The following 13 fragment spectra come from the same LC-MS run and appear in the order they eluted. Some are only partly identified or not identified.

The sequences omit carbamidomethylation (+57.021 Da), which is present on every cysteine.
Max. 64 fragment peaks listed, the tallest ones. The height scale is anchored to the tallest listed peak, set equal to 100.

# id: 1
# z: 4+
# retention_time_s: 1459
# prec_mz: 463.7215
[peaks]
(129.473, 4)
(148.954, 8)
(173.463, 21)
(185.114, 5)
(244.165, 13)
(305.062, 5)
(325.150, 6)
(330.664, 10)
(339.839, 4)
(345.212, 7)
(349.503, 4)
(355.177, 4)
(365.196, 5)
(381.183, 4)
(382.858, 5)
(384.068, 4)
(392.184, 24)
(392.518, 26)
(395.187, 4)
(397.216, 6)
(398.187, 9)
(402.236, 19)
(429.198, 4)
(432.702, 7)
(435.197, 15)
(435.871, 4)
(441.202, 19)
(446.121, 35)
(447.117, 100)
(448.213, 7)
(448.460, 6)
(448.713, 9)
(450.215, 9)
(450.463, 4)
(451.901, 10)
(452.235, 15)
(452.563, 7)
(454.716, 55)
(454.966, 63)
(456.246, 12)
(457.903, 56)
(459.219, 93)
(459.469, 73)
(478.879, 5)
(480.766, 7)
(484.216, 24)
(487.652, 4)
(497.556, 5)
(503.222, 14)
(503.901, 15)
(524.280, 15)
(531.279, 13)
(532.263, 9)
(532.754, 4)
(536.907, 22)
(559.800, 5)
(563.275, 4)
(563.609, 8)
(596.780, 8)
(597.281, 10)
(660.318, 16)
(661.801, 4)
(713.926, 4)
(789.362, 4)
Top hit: no peptide assigned

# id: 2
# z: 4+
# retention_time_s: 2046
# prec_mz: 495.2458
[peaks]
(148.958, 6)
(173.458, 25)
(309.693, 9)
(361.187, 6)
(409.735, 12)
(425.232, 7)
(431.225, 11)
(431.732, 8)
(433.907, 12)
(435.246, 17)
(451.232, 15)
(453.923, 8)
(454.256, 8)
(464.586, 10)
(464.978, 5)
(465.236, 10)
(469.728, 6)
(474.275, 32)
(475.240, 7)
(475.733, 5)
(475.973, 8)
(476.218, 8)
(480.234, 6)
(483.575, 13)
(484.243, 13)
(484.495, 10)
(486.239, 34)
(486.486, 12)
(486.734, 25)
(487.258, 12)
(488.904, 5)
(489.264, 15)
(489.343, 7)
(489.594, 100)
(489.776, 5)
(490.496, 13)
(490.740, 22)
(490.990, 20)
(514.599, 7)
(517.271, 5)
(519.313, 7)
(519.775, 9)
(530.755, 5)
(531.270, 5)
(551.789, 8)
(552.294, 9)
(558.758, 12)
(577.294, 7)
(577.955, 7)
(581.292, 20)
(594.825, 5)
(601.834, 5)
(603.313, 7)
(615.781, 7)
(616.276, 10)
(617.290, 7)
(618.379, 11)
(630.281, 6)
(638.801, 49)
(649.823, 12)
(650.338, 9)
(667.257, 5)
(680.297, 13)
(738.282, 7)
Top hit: unassigned

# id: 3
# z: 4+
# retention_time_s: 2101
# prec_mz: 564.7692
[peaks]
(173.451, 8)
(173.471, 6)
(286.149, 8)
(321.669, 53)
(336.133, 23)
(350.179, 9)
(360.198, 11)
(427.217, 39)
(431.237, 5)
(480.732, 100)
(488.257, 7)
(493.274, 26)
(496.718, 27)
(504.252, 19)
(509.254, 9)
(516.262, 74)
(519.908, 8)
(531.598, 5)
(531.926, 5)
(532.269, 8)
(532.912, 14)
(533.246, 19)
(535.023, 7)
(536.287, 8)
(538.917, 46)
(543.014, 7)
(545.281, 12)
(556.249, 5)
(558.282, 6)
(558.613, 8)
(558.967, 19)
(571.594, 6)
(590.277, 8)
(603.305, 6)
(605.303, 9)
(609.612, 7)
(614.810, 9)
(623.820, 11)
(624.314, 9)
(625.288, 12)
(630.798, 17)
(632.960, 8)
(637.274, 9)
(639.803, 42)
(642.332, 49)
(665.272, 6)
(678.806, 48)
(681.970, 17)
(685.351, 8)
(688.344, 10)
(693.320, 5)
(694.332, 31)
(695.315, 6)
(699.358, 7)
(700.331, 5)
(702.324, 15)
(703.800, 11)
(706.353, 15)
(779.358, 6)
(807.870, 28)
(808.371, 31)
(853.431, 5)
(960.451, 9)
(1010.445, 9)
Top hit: not identified

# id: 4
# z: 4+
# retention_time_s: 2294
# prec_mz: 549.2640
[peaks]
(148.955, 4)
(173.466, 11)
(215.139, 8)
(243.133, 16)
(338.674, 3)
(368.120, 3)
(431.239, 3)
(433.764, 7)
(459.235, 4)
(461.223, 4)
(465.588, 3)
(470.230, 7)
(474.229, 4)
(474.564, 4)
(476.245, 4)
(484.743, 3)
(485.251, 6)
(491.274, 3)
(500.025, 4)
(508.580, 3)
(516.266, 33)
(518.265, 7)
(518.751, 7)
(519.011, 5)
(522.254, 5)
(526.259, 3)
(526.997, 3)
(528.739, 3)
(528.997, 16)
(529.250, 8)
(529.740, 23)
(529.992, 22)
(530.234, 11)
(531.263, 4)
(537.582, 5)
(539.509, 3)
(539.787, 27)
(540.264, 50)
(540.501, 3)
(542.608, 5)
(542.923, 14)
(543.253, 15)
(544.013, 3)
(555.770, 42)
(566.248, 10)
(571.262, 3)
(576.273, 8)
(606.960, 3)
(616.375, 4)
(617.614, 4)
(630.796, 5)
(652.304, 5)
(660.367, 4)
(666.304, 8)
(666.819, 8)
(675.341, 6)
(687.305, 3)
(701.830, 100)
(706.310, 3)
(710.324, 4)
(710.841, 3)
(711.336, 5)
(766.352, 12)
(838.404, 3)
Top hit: not identified

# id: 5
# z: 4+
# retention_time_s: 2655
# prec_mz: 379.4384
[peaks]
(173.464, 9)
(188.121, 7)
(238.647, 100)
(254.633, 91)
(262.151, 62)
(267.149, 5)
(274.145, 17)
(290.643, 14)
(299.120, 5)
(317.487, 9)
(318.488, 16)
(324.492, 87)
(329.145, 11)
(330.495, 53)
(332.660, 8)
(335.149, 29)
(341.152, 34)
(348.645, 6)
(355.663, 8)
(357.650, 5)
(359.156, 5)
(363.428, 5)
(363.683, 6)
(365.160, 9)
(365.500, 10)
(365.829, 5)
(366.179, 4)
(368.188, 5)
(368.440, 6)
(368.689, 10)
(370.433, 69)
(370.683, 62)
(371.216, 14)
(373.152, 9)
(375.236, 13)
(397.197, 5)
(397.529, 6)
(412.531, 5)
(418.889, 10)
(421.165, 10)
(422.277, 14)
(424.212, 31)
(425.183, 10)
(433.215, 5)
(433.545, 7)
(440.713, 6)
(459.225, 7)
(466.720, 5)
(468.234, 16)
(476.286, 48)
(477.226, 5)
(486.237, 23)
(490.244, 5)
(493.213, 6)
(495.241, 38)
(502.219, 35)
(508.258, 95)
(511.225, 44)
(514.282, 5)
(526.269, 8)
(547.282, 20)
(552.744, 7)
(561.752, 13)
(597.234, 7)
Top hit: unassigned

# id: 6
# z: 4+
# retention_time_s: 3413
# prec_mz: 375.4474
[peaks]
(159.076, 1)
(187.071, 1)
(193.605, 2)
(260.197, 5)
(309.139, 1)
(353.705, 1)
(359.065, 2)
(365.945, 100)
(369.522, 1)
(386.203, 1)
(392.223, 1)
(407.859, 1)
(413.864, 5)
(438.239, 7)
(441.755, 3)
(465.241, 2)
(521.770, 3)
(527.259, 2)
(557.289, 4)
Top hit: no peptide assigned

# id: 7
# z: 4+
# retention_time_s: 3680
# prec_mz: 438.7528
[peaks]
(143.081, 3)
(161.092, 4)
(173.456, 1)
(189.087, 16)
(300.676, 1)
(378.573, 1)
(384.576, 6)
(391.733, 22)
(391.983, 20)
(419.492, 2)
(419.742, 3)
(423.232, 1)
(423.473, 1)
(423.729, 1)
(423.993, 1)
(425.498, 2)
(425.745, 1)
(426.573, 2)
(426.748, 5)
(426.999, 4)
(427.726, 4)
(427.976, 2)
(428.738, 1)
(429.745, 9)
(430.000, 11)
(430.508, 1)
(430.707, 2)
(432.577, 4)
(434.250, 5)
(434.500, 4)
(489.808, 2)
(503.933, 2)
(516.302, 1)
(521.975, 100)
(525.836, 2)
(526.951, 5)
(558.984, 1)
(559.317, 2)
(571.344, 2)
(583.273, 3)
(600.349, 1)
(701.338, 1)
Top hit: no peptide assigned

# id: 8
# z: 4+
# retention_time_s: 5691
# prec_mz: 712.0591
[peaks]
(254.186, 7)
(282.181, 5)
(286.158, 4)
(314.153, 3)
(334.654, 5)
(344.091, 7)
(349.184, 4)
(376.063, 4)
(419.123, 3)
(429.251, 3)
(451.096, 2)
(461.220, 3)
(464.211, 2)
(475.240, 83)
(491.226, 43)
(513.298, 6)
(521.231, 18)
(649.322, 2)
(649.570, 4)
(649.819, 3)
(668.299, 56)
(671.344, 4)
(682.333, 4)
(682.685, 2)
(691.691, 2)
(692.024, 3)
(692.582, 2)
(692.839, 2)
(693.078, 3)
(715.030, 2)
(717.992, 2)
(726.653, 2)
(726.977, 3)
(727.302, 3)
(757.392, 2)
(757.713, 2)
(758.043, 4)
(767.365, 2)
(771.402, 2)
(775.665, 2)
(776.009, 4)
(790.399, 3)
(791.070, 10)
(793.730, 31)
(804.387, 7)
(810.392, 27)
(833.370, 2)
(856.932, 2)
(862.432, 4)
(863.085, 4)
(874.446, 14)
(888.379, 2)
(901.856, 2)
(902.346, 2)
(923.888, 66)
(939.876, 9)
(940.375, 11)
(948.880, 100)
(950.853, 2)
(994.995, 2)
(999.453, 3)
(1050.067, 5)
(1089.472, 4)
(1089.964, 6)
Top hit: no confident match

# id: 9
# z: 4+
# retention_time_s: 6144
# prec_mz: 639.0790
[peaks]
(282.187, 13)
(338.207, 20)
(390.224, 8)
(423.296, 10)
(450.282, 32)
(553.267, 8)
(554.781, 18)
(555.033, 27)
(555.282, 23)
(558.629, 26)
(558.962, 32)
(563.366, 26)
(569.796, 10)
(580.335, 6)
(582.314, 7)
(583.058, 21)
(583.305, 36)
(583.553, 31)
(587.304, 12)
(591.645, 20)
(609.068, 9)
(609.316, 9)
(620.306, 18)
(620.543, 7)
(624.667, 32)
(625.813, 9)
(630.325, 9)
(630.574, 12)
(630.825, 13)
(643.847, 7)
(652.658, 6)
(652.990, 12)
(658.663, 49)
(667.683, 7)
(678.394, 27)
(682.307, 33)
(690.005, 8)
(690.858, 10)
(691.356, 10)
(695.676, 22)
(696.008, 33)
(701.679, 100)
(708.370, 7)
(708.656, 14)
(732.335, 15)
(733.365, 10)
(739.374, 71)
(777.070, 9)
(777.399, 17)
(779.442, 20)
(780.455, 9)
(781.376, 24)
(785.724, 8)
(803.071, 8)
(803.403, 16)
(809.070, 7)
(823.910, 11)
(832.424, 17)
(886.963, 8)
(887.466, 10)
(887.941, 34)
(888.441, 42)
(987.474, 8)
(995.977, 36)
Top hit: [Gln->pyro-Glu]-QIIIEANDRHLESSGQTDIFRK, probability 0.99
Calculated mass: 2552.2983 Da | Error: -4.5 ppm | Matched intensity: 59% | Cleavages seen: 14 of 21 | Source protein: Spermatogenesis-defective protein 39 homolog (Vipas39, Q8BGQ1) | Protein positions: 298-319 | Order taken from the database: Q1-I2, A6-D8, R9-H10, S13-G15, F20-R21
What each peak is:
mz,ion
701.679,y18(3+)
739.374,y19(3+)
658.663,y17(3+)
888.441,b16(2+) isotope
995.977,b18(2+)
887.941,b16(2+)
558.962,y14(3+) isotope
450.282,y3
678.394,y5
555.033,y19(4+) isotope
558.629,y14(3+)
563.366,y4
555.282,y19(4+) 2nd isotope
779.442,y6
338.207,b3
554.781,y19(4+)
777.399,y20(3+) isotope
803.403,b21(3+) isotope
282.187,y4(2+)
587.304,b10(2+)
823.910,b15(2+)
691.356,y12(2+) isotope
690.858,y12(2+)
569.796,y10(2+)
777.070,y20(3+)
390.224,y6(2+)
803.071,b21(3+)
643.847,b11(2+)
708.370,b12(2+)
580.335,b5

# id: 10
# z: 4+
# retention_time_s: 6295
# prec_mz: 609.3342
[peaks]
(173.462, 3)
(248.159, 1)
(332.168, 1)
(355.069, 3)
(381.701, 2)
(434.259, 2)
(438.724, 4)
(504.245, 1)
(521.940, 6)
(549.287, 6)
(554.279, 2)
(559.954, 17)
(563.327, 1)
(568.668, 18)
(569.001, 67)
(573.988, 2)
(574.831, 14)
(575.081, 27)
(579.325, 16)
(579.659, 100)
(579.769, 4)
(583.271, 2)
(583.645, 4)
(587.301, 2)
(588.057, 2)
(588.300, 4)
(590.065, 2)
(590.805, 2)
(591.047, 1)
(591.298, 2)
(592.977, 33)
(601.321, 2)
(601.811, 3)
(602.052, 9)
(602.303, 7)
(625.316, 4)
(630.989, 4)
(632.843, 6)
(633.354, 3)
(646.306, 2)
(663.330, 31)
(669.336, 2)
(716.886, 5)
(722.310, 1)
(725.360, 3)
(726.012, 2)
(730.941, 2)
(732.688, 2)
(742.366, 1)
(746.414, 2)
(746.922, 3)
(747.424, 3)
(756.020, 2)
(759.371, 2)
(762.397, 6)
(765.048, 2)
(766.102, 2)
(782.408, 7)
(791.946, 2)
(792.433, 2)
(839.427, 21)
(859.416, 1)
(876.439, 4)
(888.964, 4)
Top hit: unidentified

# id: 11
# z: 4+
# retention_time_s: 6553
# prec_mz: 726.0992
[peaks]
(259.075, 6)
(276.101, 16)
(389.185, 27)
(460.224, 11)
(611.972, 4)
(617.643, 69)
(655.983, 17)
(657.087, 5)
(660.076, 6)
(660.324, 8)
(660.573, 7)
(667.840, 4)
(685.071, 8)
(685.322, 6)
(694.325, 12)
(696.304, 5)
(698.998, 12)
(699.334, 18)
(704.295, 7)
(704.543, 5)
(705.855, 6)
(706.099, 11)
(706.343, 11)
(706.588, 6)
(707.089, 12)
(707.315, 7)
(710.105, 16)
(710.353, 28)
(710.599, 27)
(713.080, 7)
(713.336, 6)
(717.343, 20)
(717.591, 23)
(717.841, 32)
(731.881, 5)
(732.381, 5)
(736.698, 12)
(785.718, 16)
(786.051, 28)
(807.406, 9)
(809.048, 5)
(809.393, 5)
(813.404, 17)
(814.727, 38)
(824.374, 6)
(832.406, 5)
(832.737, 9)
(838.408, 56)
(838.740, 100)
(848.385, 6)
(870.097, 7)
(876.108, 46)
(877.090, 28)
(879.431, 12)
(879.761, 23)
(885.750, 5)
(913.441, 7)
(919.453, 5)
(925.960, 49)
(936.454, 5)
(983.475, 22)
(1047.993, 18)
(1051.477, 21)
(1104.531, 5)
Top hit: M[Oxidation]QLASFLEDPQYQDQHSLHTEVIR, probability 0.90
Calculated mass: 2900.3763 Da | Error: -3.0 ppm | Matched intensity: 69% | Cleavages seen: 11 of 23 | Source protein: RAB11-binding protein RELCH (Relch, Q148V7) | Protein positions: 1045-1068 | Order taken from the database: M1-Q2, P10-Q11, D14-R24
What each peak is:
mz,ion
838.740,y21(3+) isotope
617.643,y15(3+)
838.408,y21(3+)
925.960,y15(2+)
876.108,y22(3+)
814.727,y20(3+)
710.353,p-64(4+) isotope
786.051,y19(3+) isotope
710.599,p-64(4+) 2nd isotope
389.185,b3
983.475,y16(2+)
1051.477,b9
1047.993,y17(2+)
699.334,y17(3+) isotope
655.983,y16(3+)
813.404,y13(2+)
276.101,b2
785.718,y19(3+)
710.105,p-64(4+)
694.325,b6
698.998,y17(3+)
736.698,y18(3+)
460.224,b4
807.406,b7
259.075,b2-17
1104.531,y18(2+)
936.454,b8
732.381,y12(2+) isotope
731.881,y12(2+)
667.840,y11(2+)

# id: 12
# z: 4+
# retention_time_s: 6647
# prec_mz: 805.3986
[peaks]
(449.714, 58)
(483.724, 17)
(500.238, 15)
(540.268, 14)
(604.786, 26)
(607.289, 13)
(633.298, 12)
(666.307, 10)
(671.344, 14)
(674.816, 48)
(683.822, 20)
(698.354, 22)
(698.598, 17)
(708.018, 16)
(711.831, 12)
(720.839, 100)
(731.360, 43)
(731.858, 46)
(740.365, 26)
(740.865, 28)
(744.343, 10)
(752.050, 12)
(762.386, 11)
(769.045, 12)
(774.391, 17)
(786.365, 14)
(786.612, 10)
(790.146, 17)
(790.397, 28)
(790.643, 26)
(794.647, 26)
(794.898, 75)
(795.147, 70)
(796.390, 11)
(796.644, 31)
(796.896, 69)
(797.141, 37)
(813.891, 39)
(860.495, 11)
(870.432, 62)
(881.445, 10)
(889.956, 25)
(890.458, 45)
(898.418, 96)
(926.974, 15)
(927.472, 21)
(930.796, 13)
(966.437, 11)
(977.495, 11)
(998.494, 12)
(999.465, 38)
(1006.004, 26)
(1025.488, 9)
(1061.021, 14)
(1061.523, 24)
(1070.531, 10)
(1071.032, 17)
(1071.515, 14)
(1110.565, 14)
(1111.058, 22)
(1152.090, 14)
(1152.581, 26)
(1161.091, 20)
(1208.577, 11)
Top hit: not identified

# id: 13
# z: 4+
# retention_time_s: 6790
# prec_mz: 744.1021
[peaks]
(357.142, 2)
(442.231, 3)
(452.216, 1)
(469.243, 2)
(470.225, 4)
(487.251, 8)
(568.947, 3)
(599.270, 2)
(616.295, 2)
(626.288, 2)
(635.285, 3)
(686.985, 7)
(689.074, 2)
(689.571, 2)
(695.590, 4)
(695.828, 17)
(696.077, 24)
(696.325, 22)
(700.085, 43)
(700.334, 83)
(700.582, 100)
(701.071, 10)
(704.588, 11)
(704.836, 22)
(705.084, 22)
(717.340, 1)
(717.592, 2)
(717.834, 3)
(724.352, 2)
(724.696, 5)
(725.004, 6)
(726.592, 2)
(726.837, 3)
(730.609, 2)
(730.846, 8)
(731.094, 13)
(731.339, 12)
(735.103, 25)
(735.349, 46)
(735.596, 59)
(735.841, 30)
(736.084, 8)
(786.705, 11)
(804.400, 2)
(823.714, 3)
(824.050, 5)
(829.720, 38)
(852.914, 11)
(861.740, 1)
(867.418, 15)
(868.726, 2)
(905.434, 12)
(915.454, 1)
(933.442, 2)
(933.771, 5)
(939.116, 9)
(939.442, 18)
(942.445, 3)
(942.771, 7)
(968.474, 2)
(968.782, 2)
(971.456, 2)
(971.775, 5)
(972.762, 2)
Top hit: unidentified

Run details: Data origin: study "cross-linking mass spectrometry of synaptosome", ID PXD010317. The biological material was derived from Mus musculus. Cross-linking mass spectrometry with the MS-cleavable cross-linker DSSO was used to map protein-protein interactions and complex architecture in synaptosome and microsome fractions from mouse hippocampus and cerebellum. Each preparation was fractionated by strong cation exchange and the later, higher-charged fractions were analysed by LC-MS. Recorded for this sample: run type: fraction series; strain: C57BL/6; material: hippocampus; extract: synaptosome fraction; treatment: DSSO cross-linking; fraction: SCX fraction 17. Cleaved with trypsin. Acquisition: CID on LTQ Orbitrap Elite.